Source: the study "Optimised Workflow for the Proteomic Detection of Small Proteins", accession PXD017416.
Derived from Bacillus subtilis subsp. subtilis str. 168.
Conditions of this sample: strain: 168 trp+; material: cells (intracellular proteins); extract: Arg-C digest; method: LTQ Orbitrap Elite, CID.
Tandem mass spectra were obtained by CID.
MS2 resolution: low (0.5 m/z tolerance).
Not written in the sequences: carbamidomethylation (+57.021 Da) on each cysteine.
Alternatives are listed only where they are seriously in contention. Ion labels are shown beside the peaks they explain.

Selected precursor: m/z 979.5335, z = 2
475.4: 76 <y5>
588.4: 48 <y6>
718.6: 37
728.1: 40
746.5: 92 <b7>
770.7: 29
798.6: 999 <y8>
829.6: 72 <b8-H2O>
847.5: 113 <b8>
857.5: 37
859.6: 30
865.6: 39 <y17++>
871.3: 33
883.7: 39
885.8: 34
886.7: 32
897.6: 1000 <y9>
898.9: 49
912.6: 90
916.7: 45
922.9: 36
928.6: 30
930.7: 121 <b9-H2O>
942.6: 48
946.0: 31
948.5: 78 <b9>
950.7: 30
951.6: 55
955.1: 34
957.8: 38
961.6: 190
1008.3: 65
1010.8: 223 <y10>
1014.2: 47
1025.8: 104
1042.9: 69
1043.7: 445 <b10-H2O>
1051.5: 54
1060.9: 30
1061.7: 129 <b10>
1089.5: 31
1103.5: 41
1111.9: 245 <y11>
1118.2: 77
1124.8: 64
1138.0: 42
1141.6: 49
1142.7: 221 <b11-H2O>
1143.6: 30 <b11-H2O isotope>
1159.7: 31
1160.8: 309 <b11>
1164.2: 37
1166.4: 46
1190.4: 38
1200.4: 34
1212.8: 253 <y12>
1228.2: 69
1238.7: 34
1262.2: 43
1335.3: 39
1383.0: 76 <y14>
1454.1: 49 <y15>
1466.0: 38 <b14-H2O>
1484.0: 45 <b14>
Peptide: DLFQ(deam)AGLTTIVPIIGGGER (95%)
Chemical formula: C88H144N22O28
Theoretical neutral mass: 1957.0520 Da
Precursor error: +0.2 ppm
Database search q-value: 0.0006
Protein match: Global transcriptional regulator CodY (codY, P39779)
Protein's organism: Bacillus subtilis
Precursor neutral mass: 1957.052 Da
Order not shown by the fragments: D1-L2, F3-Q4, G6-L7, P12-I13, G15-R19